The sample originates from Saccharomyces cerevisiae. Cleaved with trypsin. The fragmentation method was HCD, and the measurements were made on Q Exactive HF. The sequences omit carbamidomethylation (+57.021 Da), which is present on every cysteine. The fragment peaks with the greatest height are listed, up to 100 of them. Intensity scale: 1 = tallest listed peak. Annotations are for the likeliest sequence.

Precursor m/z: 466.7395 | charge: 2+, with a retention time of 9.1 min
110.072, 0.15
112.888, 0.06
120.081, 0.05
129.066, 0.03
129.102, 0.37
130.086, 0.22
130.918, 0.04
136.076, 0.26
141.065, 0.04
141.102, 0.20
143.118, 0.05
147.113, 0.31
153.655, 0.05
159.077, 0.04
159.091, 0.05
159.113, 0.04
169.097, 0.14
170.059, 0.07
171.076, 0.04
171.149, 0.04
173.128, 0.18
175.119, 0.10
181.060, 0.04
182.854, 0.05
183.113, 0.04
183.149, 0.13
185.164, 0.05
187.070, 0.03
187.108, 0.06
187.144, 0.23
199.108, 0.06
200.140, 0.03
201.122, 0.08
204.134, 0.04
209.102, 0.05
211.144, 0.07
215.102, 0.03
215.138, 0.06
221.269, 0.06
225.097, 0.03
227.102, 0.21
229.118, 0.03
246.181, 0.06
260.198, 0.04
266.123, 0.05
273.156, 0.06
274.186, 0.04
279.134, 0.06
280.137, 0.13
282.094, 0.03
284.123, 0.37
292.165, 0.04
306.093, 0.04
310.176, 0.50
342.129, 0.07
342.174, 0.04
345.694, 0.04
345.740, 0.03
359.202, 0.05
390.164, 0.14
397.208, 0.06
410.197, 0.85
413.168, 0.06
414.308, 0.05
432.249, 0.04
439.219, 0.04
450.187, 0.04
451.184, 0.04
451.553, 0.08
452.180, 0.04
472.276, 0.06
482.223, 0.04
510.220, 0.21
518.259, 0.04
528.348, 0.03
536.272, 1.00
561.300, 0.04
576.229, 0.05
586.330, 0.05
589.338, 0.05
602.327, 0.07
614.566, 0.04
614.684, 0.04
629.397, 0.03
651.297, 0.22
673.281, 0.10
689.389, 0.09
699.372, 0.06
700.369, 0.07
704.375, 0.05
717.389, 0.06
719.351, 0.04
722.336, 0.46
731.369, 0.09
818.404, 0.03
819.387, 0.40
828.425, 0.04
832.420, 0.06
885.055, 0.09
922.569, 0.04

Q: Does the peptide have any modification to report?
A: No modifications to list.

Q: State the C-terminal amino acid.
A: Lysine, symbol K.

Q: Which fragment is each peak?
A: 147.113 y1; 310.176 y2; 439.219 y3; 536.272 y4; 651.297 y5; 722.336 y6; 819.387 y7; 410.197 y7 2+; 211.144 b2; 397.208 b4; 129.102 y1-H2O; 130.086 y1-NH3; 292.165 y2-H2O; 518.259 y4-H2O; 183.149 a2; 141.102 int. PA-CO; 159.077 int. AD-CO; 169.097 int. PA; 187.070 int. AD; 199.108 int. PE-CO; 227.102 int. PE; 284.123 int. PAD; 342.129 int. DPE; 390.164 int. PEY; 413.168 int. ADPE; 510.220 int. PADPE; 673.281 int. PADPEY; 136.076 imm(Y)

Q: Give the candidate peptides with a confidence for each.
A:
1) LPADPEYK, probability 99%

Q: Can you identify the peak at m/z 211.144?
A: m/z 211.144 is due to b2, that is, the first 2 residues (LP), charge 1+.

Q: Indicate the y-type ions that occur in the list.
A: y1, y2, y3, y4, y5, y6 and y7.

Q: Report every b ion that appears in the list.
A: b2 and b4.

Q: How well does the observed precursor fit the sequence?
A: The m/z should be 466.7398 in theory, so the error is -0.7 ppm.